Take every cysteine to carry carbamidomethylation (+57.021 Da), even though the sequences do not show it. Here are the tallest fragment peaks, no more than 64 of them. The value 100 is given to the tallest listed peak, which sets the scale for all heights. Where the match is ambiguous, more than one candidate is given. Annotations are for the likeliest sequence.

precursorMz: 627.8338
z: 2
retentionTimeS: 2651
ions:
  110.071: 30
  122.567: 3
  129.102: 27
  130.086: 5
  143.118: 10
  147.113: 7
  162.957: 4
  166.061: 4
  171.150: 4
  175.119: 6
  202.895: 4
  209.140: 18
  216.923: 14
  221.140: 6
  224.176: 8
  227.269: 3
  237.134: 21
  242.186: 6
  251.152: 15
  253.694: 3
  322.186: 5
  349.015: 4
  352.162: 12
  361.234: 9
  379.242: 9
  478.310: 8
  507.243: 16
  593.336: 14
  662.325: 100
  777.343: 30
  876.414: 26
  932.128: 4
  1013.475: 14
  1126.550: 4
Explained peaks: 175.119: y1, 322.186: y2, 662.325: y5, 777.343: y6, 876.414: y7, 1013.475: y8, 507.243: y8²⁺, 1126.550: y9, 242.186: b2, 379.242: b3, 478.310: b4, 593.336: b5, 224.176: b2-H2O, 361.234: b3-H2O, 209.140: int HV-CO, 237.134: int HV, 352.162: int HVD, 110.071: immonium H
Possible sequences:
1. KLHVDPENFR, probability 99%
PTMs: none | Elemental formula: C56H87N17O16 | Error: +1.1 ppm | Neutral mass: 1253.653 Da

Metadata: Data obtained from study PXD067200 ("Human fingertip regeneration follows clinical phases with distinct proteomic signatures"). Biological source: Homo sapiens. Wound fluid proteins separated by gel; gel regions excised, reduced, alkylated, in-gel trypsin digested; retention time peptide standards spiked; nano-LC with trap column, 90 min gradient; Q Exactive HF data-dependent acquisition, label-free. The sample: material: wound fluid; clinical group: fingertip amputation wound; treatment: silicone finger cap. Protease for the digest: trypsin. Instrument for these spectra: Q Exactive HF.